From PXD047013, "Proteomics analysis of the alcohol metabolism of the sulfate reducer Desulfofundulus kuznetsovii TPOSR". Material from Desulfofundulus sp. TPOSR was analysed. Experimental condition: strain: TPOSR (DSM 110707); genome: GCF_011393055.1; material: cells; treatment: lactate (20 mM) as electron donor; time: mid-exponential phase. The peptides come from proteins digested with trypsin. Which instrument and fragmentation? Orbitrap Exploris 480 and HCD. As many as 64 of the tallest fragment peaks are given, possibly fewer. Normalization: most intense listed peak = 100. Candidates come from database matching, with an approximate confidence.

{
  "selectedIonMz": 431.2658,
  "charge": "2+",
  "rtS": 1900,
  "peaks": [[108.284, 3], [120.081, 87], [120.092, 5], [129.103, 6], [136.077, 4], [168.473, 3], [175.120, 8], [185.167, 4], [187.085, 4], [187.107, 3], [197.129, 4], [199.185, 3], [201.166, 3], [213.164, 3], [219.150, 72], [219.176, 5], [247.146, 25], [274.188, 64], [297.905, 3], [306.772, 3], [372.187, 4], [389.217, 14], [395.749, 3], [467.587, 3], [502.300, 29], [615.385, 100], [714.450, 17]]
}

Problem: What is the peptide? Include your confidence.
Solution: FVLLDVR - 99%

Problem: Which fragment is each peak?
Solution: {"y5": 615.385, "immonium F": 120.081, "a2": 219.150, "y2": 274.188, "y4": 502.300, "b2": 247.146, "y6": 714.450, "y3": 389.217, "y1": 175.120, "y3-17": 372.187}

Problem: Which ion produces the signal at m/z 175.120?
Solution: The ion observed at m/z 175.120 is y1. It represents the last residue (R), charge 1+.

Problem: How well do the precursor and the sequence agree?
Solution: By calculation the m/z is 431.2633, which means an error of +5.9 ppm.

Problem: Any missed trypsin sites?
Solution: Count: 0.